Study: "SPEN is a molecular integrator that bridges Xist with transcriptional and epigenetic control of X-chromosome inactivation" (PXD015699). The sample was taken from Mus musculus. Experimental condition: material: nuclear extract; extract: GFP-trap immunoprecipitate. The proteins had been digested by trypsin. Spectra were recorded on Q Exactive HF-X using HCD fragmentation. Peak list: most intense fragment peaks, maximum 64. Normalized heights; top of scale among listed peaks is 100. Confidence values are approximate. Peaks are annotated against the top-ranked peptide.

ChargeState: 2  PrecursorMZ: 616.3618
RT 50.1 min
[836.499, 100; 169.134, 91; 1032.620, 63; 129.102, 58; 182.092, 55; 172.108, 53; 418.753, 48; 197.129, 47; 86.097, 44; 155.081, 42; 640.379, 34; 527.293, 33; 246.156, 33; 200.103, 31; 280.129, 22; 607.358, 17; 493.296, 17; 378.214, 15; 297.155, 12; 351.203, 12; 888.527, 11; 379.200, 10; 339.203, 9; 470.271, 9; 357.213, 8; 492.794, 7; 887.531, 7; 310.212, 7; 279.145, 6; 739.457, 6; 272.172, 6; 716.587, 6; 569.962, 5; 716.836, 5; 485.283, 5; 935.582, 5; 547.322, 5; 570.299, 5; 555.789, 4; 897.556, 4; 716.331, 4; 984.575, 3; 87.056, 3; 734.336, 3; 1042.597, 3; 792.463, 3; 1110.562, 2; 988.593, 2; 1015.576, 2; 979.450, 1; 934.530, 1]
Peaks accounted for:
  272.172 y2 +PR
  470.271 y4 +PT
  527.293 y5 +G
  640.379 y6 +L
  836.499 y8 +PV
  418.753 y8²⁺
  1032.620 y10 +PV
  200.103 b2 +QA
  297.155 b3 +P
  182.092 b2-H2O
  279.145 b3-H2O
  280.129 b3-NH3
  378.214 b4-H2O
  379.200 b4-NH3
  172.108 a2
  607.358 parent-H2O²⁺
  155.081 GP internal
  169.134 PV-CO internal
  197.129 PV internal
  310.212 PVL internal
  86.097 immonium L/I
Best candidate: QAPVPVLGPTPR, 0.99
Modified residues: none
Molecular formula: C56H94N16O15
Calculated mass: 1230.7085 Da
Error: +0.5 ppm
Matched intensity: 76%
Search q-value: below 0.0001
Protein match: Phosphatidylinositol 3,4,5-trisphosphate 5-phosphatase 1 (Inpp5d, Q9ES52)
Residues: 1076-1087
Order not shown by the fragments: Q1-A2, P5-V6, P9-T10, P11-R12